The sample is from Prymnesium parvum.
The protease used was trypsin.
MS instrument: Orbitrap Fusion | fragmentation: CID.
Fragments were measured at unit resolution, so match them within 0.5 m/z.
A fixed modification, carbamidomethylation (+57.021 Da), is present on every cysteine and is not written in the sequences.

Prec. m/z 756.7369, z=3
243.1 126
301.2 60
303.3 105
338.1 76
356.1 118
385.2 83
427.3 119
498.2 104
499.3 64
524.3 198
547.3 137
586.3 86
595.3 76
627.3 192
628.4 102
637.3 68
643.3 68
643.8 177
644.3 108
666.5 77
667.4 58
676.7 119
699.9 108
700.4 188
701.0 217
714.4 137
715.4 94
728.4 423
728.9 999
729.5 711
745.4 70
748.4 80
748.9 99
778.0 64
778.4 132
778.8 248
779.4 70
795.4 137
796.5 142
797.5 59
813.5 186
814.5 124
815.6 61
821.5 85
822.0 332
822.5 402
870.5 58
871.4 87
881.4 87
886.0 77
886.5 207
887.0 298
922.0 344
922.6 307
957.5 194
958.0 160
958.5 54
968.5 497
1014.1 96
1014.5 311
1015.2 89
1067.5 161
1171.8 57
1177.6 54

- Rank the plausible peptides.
  #1 LELAAESVGIDPTVGELVGDKR: 99%

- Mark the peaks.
  243.1  b2
303.3  y2
338.1  b3-H2O
356.1  b3
427.3  b4
498.2  b5
586.3  y11²⁺
627.3  b6
628.4  b6 iso1
643.8  y12²⁺
699.9  y13²⁺
714.4  b7
728.4  y14²⁺
778.4  y15²⁺
795.4  b8-H2O
813.5  b8
814.5  b8 iso1
821.5  y16²⁺
870.5  b9
886.5  y17²⁺
922.0  y18²⁺
1177.6  b12-H2O

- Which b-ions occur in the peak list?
  b2, b3, b4, b5, b6, b7, b8 and b9.

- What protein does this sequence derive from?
  Ion transport domain-containing protein (AB1Y20_016059, A0AB34JZJ7), residues 708 to 729.